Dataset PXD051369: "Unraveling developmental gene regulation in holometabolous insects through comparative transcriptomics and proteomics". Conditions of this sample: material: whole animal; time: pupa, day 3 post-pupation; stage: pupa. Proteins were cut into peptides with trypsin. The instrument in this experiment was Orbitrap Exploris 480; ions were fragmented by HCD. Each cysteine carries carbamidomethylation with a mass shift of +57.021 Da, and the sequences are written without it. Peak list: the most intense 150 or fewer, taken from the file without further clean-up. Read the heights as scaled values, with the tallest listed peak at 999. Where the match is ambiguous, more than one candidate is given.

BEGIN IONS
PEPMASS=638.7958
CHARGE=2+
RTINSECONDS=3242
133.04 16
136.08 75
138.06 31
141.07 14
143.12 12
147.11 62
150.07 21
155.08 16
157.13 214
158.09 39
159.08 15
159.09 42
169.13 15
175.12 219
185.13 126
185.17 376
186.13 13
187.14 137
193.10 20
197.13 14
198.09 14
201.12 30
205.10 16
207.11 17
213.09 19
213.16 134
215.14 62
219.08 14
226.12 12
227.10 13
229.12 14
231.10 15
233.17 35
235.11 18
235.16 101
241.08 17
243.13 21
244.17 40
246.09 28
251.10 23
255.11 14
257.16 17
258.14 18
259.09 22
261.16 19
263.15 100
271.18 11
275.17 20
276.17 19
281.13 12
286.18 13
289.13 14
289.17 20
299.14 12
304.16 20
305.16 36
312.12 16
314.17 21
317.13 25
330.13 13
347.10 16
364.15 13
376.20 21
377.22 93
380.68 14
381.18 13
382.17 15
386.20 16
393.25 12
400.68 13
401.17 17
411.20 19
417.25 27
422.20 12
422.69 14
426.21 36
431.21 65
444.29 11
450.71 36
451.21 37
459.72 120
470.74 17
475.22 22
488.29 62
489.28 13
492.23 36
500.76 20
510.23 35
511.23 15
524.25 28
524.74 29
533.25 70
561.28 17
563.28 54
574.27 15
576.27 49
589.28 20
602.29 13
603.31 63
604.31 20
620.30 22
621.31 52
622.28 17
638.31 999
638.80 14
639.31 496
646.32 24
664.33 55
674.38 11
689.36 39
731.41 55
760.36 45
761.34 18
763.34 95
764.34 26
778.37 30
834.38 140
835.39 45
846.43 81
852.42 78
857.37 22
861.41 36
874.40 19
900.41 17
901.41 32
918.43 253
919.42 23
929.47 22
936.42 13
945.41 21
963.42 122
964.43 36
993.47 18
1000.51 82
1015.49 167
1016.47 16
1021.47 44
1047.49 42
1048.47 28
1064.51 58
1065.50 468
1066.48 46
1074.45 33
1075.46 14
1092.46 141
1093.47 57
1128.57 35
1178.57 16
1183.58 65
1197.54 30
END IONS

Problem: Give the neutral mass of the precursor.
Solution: 1275.577 Da, which is the difference m/z − 1.00728 multiplied by 2.

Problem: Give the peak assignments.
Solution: 175.12 is y1+, 304.16 is y2+, 417.25 is y3+, 488.29 is y4+, 603.31 is y5+, 763.34 is y6+, 382.17 is y6++, 834.38 is y7+, 963.42 is y8+, 1092.46 is y9+, 185.13 is b2+, 314.17 is b3+, 158.09 is y1-NH3+, 945.41 is y8-H2O+, 1074.45 is y9-H2O+, 157.13 is a2+, 286.18 is a3+, 638.80 is parent++, 312.12 is int EEA-H2O, 330.13 is int EEA, 133.04 is imm(C(cam)), 764.34 is y6+ isotope, 835.39 is y7+ isotope, 964.43 is y8+ isotope, 1075.46 is y9-H2O+ isotope, 1093.47 is y9+ isotope

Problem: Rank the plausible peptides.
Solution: ALEEACDALER
ID confidence: 99%

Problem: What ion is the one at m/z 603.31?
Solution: m/z 603.31 is y5+: the last 5 residues (DALER), charge 1+.

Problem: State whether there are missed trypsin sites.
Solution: No missed sites.